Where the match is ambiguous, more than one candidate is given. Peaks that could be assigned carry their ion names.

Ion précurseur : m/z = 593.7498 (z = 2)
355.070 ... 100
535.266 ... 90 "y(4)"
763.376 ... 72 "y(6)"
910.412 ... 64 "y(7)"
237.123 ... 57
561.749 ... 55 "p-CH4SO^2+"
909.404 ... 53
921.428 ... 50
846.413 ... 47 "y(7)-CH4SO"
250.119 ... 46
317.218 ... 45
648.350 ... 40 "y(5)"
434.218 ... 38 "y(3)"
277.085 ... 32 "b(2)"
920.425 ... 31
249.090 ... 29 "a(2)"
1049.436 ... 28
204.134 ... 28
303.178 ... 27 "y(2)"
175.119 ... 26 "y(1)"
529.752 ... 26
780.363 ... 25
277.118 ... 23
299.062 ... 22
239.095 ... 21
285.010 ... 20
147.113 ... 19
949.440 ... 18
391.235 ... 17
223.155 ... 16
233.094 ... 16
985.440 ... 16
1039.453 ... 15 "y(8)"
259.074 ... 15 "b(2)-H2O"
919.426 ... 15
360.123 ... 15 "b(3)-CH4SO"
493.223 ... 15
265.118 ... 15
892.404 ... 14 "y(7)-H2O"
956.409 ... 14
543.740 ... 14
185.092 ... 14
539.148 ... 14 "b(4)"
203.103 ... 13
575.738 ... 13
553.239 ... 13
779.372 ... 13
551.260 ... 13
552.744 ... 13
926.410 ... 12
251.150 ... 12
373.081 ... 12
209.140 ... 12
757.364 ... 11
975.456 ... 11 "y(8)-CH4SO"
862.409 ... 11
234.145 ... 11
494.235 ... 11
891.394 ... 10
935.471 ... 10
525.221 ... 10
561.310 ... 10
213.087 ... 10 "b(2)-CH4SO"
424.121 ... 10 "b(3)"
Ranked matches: {"M[Oxidation]EM[Oxidation]DLTMQR": "99%"}
Precursor error: +1.9 ppm; Share of listed intensity explained: 39%; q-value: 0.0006; Measured neutral mass: 1185.485 Da; Stretches of unproven order: none

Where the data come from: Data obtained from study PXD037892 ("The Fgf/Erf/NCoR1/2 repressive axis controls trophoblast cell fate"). The biological source of the sample is Mus musculus. The peptides result from digestion with trypsin. Fragmentation used: HCD.